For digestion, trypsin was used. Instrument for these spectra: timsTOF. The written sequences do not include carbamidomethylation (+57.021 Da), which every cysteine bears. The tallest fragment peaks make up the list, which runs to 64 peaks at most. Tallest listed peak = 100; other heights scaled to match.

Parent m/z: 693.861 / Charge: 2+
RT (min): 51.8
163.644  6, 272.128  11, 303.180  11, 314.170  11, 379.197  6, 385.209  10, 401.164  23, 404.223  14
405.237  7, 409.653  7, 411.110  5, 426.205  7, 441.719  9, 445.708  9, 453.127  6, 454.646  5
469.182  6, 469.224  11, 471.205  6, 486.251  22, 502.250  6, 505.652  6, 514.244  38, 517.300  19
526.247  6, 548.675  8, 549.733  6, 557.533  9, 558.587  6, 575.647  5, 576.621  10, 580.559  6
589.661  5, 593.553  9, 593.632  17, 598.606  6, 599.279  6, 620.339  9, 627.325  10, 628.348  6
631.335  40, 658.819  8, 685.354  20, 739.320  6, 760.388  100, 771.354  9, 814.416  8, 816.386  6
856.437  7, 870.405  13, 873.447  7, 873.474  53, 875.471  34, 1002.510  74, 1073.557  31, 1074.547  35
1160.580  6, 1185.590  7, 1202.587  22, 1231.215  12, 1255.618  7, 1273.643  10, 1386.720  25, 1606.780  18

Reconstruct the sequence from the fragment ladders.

A neutral mass of 1385.707 Da follows from the precursor at m/z 693.861 with charge 2+.

Reading the y ions from the C-terminus, with water plus a proton (19.018) as the start:
y? 303.180: +284.162 = tentatively Q + R, order unknown
y? 404.223: +101.043 = T
y? 517.300: +113.077 = L/I
y? 631.335: +114.035 = N
y? 760.388: +129.053 = E
y? 873.474: +113.086 = L/I
y? 1002.510: +129.036 = E
y? 1073.557: +71.047 = A
y? 1202.587: +129.030 = E
y? 1273.643: +71.056 = A
Subtract the last y ion from the whole peptide (MH+): 113.07 = L/I

Take a proton (1.007) as the start and read the b series from the N-terminus:
b? 314.170: +313.163 = an open gap
b? 385.209: +71.039 = A
b? 514.244: +129.035 = E
b? 627.325: +113.081 = L/I
b? 870.405: +243.080 = tentatively D + Q, or E + N, order unknown

Together the steps give LAEAELENLT[284.162 Da], with each open stretch written as its mass. L = Leu or Ile.

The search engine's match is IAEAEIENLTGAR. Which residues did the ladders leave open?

Gap 284.162 -> GAR (284.160)
The peptide's calculated mass is 1385.715 Da.

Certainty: 99%
Explained peaks: 303.180 is y3, 314.170 is b3, 385.209 is b4, 401.164 is AEAE internal, 404.223 is y4, 486.251 is a5, 514.244 is b5, 517.300 is y5, 627.325 is b6, 631.335 is y6, 685.354 is parent-NH3++, 760.388 is y7, 856.437 is y8-NH3, 870.405 is b8, 873.474 is y8, 1002.510 is y9, 1073.557 is y10, 1185.590 is y11-NH3, 1202.587 is y11, 1255.618 is y12-H2O, 1273.643 is y12, 1386.720 is parent